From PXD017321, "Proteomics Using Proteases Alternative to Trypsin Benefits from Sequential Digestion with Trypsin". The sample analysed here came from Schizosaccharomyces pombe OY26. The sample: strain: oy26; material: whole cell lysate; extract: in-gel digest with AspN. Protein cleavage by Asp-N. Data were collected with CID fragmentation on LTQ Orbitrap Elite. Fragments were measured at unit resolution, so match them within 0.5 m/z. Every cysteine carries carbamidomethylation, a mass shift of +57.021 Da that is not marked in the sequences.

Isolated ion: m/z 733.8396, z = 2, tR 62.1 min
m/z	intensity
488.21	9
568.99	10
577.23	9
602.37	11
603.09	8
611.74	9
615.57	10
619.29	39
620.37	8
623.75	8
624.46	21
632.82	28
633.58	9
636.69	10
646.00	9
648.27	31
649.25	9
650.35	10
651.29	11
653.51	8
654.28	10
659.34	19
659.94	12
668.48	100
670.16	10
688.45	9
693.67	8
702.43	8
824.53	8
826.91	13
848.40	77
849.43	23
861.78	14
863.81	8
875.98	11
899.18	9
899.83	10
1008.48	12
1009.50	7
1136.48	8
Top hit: DM(+15.99)SRAASICQQAI
Match confidence: confident
Modifications: oxidation on M2
Calculated monoisotopic mass: 1465.6653 Da
Error: -0.5 ppm
Share of listed intensity explained: 59%
Organism: Schizosaccharomyces pombe
Neutral mass: 1465.665 Da
Order not shown by the fragments: D1-M2, S3-A5, S7-I8
Fragment matches: [(668.48, "b12++"), (848.40, "b8"), (619.29, "y5"), (648.27, "b6"), (632.82, "b11++"), (849.43, "b8 isotope"), (1008.48, "b9"), (568.99, "b10++"), (577.23, "b5"), (649.25, "b6 isotope"), (488.21, "b4-H2O"), (1136.48, "b10"), (603.09, "y11++"), (623.75, "b11-H2O++"), (1009.50, "b9 isotope")]